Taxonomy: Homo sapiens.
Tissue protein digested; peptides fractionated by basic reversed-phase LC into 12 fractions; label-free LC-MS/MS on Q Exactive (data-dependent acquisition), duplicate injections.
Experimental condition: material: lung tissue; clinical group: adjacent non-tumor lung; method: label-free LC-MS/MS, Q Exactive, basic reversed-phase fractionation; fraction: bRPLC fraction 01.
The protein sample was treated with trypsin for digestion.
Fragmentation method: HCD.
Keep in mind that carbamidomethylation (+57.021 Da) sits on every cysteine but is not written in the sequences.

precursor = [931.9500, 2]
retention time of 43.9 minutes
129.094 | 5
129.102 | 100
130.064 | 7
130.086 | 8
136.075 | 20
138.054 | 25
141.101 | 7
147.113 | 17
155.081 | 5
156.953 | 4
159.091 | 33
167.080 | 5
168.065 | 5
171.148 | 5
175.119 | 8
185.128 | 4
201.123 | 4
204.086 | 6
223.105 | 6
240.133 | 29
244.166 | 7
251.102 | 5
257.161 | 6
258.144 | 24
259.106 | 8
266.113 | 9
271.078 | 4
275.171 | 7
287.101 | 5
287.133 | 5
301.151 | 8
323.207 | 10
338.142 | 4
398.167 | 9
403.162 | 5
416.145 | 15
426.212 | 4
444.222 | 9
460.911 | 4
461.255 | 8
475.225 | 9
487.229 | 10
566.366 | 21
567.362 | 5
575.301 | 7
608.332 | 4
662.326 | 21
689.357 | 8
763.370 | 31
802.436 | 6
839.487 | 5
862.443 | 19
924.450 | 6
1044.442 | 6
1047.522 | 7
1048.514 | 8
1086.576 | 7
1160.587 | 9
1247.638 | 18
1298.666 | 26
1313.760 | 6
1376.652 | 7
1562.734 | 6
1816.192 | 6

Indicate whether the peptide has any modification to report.
Yes. To report: carbamylation on the N-terminus.

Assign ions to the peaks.
147.113	y1
275.171	y2
461.255	y3
662.326	y5
763.370	y6
862.443	y7
1047.522	y9
1247.638	y11
301.151	b2
487.229	b3
129.102	y1-H2O
130.086	y1-NH3
257.161	y2-H2O
258.144	y2-NH3
444.222	y3-NH3
403.162	internal WES
159.091	Imm-W

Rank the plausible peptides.
1. [+43.0058]-EKWESLNAVTSNWQK 0.90

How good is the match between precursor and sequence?
The m/z should be 931.9552 in theory, so the error is -5.6 ppm.

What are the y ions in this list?
y1, y2, y3, y5, y6, y7, y9 and y11.

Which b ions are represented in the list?
b2 and b3.

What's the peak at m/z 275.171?
The ion at m/z 275.171 is y2, corresponding to the last 2 residues (QK), charge 1+.